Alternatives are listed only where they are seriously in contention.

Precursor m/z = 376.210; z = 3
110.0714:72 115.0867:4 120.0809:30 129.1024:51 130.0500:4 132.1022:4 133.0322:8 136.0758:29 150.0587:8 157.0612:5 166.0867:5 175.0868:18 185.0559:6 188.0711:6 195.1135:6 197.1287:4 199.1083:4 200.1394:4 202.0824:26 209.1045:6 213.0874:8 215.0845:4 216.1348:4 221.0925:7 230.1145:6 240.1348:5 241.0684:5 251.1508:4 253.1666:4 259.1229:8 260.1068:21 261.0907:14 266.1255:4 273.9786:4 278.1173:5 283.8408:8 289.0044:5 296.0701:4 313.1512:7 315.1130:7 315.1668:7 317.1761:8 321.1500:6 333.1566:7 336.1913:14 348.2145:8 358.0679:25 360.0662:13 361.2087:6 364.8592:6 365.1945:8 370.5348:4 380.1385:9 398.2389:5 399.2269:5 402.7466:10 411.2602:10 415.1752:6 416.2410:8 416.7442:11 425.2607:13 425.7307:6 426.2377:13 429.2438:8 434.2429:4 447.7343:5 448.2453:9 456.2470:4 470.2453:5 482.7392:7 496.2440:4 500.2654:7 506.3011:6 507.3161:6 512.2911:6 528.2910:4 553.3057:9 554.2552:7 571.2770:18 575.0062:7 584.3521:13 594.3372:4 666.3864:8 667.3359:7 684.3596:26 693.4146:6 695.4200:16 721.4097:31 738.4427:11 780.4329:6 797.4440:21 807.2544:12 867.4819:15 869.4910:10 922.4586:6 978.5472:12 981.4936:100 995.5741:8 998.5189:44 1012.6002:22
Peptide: KSNLIRHQM - 0.99
Backbone bonds with an ion: 8 of 8
Precursor neutral mass: 1125.608 Da
Residues the ladder does not order: none
Peak annotations: imm(H) = 110.0714, y1 = 150.0587, b2-NH3 = 199.1083, b2 = 216.1348, y2-H2O = 260.1068, y2-NH3 = 261.0907, y2 = 278.1173, b3-NH3 = 313.1512, int. SNL = 315.1668, b6-NH3++ = 348.2145, parent-NH3+++ = 370.5348, y6++ = 399.2269, y3 = 415.1752, b7-NH3++ = 416.7442, b7++ = 425.2607, b4-NH3 = 426.2377, y7-NH3++ = 447.7343, y7++ = 456.2470, y4-NH3 = 554.2552, y4 = 571.2770, y5-NH3 = 667.3359, y5 = 684.3596, b6-NH3 = 695.4200, y6 = 797.4440, y8-NH3 = 981.4936, y8 = 998.5189

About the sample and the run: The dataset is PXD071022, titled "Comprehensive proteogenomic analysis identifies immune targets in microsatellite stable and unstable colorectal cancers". Species: Homo sapiens. These are peptides measured without any protease digest. MS/MS acquired on Orbitrap Ascend.